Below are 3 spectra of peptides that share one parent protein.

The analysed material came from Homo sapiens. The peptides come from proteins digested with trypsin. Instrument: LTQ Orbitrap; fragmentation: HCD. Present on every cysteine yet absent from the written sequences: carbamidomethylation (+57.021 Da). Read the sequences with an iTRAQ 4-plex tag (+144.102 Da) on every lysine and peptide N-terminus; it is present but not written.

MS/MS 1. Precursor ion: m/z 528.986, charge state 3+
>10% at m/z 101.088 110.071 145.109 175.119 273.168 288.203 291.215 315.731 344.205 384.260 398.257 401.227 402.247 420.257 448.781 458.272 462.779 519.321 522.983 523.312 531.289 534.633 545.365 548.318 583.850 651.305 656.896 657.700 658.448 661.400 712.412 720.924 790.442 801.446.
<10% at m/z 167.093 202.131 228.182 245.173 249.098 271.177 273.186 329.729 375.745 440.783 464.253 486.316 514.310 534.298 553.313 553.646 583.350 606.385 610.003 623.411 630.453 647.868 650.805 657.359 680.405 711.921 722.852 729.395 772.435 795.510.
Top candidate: QKLHELQEK
Reliability: confident, 99%
Ion assignments: [(110.071, "imm. H"), (145.109, "cleaved tag"), (245.173, "a1"), (273.168, "b1"), (273.186, "b2^2"), (291.215, "y1"), (329.729, "b3^2"), (398.257, "b4^2"), (402.247, "y2-18"), (420.257, "y2"), (462.779, "b5^2"), (464.253, "y6^2"), (519.321, "b6^2"), (522.983, "parent-18^3"), (523.312, "parent-17^3"), (531.289, "y3-17"), (545.365, "b2"), (548.318, "y3"), (583.350, "b7^2"), (583.850, "b7^2+i"), (630.453, "a3"), (647.868, "b8^2"), (656.896, "y8^2"), (658.448, "b3"), (661.400, "y4"), (772.435, "y5-18"), (790.442, "y5"), (795.510, "b4")]

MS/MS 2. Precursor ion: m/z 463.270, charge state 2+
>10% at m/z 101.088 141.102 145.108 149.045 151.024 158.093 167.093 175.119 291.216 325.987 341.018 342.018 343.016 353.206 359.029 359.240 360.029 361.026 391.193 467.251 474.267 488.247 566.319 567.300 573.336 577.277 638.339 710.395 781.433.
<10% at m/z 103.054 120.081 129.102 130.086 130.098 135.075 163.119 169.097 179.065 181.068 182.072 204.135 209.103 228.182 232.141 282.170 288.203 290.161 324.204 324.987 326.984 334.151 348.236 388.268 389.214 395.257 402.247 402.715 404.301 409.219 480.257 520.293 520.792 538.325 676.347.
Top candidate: AHVDALR
Reliability: confident, 99%
Ion assignments: [(145.108, "cleaved tag"), (158.093, "y1-17"), (175.119, "y1"), (288.203, "y2"), (353.206, "b2"), (359.240, "y3"), (474.267, "y4"), (567.300, "b4"), (573.336, "y5"), (638.339, "b5"), (710.395, "y6")]

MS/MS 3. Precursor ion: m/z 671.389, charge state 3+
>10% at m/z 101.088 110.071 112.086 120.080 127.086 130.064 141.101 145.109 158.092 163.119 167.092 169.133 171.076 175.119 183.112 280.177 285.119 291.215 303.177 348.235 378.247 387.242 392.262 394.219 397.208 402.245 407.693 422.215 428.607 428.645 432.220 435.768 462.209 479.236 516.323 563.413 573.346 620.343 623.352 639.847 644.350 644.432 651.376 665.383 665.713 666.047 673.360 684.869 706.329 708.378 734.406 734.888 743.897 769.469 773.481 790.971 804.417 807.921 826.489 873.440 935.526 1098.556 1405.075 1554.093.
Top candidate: QKVEPLRAELQEGAR
Reliability: confident, 99%
Ion assignments: [(112.086, "imm. R-17"), (145.109, "cleaved tag"), (158.092, "y1-17"), (175.119, "y1"), (303.177, "y3"), (387.242, "b4^2"), (432.220, "y4"), (435.768, "b5^2"), (620.343, "y11^2"), (644.432, "b3"), (665.383, "parent-18^3"), (665.713, "parent-17^3"), (666.047, "parent-17^3+i"), (673.360, "y6"), (684.869, "y12^2"), (734.406, "y13^2"), (773.481, "b4"), (790.971, "b11^2"), (873.440, "y8")]

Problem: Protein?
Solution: Apolipoprotein A-I (APOA1, P02647).

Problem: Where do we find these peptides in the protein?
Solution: QKVEPLRAELQEGAR (141-155), QKLHELQEK (156-164), AHVDALR (178-184).

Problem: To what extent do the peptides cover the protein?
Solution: A total of 31 of 267 residues (12%).